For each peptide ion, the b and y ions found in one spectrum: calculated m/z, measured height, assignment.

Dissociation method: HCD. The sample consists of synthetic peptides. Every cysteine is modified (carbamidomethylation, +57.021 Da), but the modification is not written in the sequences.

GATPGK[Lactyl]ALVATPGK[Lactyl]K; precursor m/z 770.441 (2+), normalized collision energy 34
  129.066 0.14 b(2)
  147.113 0.46 y(1)
  230.114 0.17 b(3)
  347.229 0.17 y(2)
  404.250 0.08 y(3)
  501.303 1.00 y(4)
  602.351 0.27 y(5)
  673.388 0.33 y(6)
  885.540 0.13 y(8)
  956.578 0.17 y(9)

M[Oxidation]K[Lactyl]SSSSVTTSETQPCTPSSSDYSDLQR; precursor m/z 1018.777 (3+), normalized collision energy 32
  175.119 0.12 y(1)
  266.148 0.01 y(4)++
  303.178 0.10 y(2)
  348.159 0.18 b(2)
  348.647 0.01 b(6)++
  391.196 0.04 y(6)++
  398.181 0.03 b(7)++
  416.262 0.23 y(3)
  435.191 0.09 b(3)
  448.705 0.18 b(8)++
  448.709 0.18 y(7)++
  492.225 0.01 y(8)++
  499.229 0.07 b(9)++
  522.223 0.04 b(4)
  531.289 0.08 y(4)
  535.741 0.01 y(9)++
  542.745 0.02 b(10)++
  607.266 0.02 b(11)++
  609.255 0.10 b(5)
  618.321 0.17 y(5)
  627.784 0.29 y(11)++
  657.790 0.13 b(12)++
  678.307 0.27 y(12)++
  696.287 0.08 b(6)
  770.346 0.02 b(14)++
  781.384 0.27 y(6)
  795.355 0.23 b(7)
  806.849 0.08 y(14)++
  896.403 0.28 b(8)
  896.411 0.28 y(7)
  900.885 0.01 b(16)++
  983.443 0.16 y(8)
  997.451 0.09 b(9)
  1070.475 0.12 y(9)
  1084.483 0.03 b(10)
  1157.507 0.08 y(10)
  1213.525 0.07 b(11)
  1254.560 1.00 y(11)
  1314.573 0.02 b(12)
  1354.085 0.03 y(25)++
  1355.607 0.25 y(12)
  1442.631 0.14 b(13)
  1454.143 0.06 y(26)++

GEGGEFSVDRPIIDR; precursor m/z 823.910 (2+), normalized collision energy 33
  175.119 1.00 y(1)
  187.071 0.14 b(2)
  244.093 0.20 b(3)
  290.146 0.06 y(2)
  301.114 0.04 b(4)
  403.230 0.06 y(3)
  430.157 0.05 b(5)
  442.751 0.01 y(7)++
  516.314 0.03 y(4)
  535.801 0.03 y(9)++
  577.225 0.03 b(6)
  609.336 0.25 y(10)++
  613.367 0.36 y(5)
  622.799 0.02 b(12)++
  664.257 0.02 b(7)
  673.857 0.02 y(11)++
  702.367 0.03 y(12)++
  730.878 0.53 y(13)++
  769.468 0.14 y(6)
  795.400 0.03 y(14)++
  878.353 0.08 b(9)
  1034.454 0.15 b(10)
  1244.591 0.06 b(12)
  1357.675 0.06 b(13)
  1472.702 0.67 b(14)

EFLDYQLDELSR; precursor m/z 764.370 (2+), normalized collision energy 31
  175.119 0.23 y(1)
  262.151 0.06 y(2)
  277.118 0.24 b(2)
  375.235 0.01 y(3)
  390.202 0.01 b(3)
  430.727 0.01 y(7)++
  504.278 0.07 y(4)
  512.259 0.01 y(8)++
  569.772 0.01 y(9)++
  619.305 0.23 y(5)
  699.849 1.00 y(11)++
  732.389 0.19 y(6)
  860.447 0.14 y(7)
  1023.511 0.18 y(8)
  1138.537 0.36 y(9)
  1153.505 0.01 b(9)
  1251.622 0.10 y(10)
  1398.690 0.01 y(11)

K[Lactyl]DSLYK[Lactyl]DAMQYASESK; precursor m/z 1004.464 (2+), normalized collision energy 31
  147.113 0.36 y(1)
  234.145 0.25 y(2)
  316.150 0.89 b(2)
  363.187 0.34 y(3)
  403.182 1.00 b(3)
  450.219 0.32 y(4)
  516.266 0.39 b(4)
  521.257 0.52 y(5)
  533.259 0.07 b(8)++
  665.303 0.07 y(11)++
  679.330 0.22 b(5)
  684.320 0.37 y(6)
  803.377 0.18 y(13)++
  812.378 0.20 y(7)
  823.374 0.03 b(13)++
  879.446 0.06 b(6)
  943.419 0.36 y(8)
  994.473 0.06 b(7)
  1014.456 0.21 y(9)
  1065.510 0.02 b(8)
  1129.483 0.62 y(10)
  1196.550 0.09 b(9)
  1324.609 0.01 b(10)
  1329.599 0.27 y(11)
  1492.662 0.09 y(12)

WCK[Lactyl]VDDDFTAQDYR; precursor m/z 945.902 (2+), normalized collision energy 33
  175.119 0.24 y(1)
  338.182 1.00 y(2)
  453.209 0.15 y(3)
  581.268 0.12 y(4)
  652.305 0.19 y(5)
  753.353 0.25 y(6)
  900.421 0.41 y(7)
  1015.448 0.38 y(8)
  1130.475 0.40 y(9)
  1245.502 0.92 y(10)
  1344.570 0.65 y(11)
  1544.686 0.41 y(12)

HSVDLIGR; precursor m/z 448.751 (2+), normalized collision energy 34
  175.119 0.26 y(1)
  225.098 0.38 b(2)
  232.140 0.07 y(2)
  324.167 0.02 b(3)
  333.184 0.01 b(6)++
  345.224 0.05 y(3)
  439.194 0.06 b(4)
  458.309 0.44 y(4)
  552.278 0.04 b(5)
  573.336 0.19 y(5)
  672.404 0.42 y(6)
  759.436 1.00 y(7)

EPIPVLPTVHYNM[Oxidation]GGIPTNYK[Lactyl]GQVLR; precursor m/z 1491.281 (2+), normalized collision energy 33
  175.119 0.25 y(1)
  227.103 0.11 b(2)
  340.187 0.11 b(3)
  536.308 0.15 b(5)
  572.352 0.20 y(5)
  649.392 0.10 b(6)
  1167.089 0.24 y(20)++
  1223.631 0.10 y(21)++
  1247.674 1.00 y(10)
  1321.692 0.18 y(23)++
  1360.726 0.10 b(12)
  1474.801 0.30 y(13)

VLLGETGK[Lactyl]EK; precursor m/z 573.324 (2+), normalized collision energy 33
  147.113 0.04 y(1)
  213.160 0.53 b(2)
  276.155 0.04 y(2)
  326.244 0.02 b(3)
  382.195 0.01 y(6)++
  383.265 0.01 b(4)
  467.248 0.04 y(8)++
  476.271 0.05 y(3)
  500.271 0.01 b(9)++
  512.308 0.01 b(5)
  523.790 0.01 y(9)++
  533.293 0.14 y(4)
  634.341 0.28 y(5)
  763.383 0.12 y(6)
  820.405 0.91 y(7)
  933.489 1.00 y(8)
  1046.573 0.11 y(9)